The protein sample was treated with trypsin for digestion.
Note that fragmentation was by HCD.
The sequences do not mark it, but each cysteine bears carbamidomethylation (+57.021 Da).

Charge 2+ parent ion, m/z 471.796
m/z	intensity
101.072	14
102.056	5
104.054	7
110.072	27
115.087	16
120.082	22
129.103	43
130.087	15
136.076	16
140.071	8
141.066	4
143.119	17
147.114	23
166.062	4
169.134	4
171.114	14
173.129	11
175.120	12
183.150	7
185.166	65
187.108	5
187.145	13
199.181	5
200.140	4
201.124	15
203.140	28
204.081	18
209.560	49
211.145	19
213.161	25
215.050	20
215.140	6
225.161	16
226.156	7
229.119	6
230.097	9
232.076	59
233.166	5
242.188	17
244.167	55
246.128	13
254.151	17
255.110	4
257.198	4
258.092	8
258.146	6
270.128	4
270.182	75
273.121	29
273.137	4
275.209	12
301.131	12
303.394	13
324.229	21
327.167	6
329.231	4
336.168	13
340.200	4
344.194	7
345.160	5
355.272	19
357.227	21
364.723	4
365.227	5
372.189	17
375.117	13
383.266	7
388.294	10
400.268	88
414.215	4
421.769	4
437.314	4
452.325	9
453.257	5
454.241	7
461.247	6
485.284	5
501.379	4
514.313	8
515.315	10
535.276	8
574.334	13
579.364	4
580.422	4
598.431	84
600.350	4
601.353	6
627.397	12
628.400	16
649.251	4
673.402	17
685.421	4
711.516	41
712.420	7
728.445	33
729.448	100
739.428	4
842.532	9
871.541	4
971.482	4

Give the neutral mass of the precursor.
Using (m/z − 1.00728) × 2, the mass is 941.577 Da.

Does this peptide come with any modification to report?
No.

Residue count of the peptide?
Peptide length = 8 residues.

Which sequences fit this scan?
* ACLPLLKK (0.99)

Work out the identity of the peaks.
y1 = 147.11; y2 = 275.21; y3 = 388.29; y4 = 501.38; y5 = 598.43; y6 = 711.52; y7 = 871.54; b2 = 232.08; b3 = 345.16; y1-H2O = 129.10; y1-NH3 = 130.09; y2-H2O = 257.20; a2 = 204.08

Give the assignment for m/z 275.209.
At m/z 275.209: y2, corresponding to the last 2 residues (KK), charge 1+.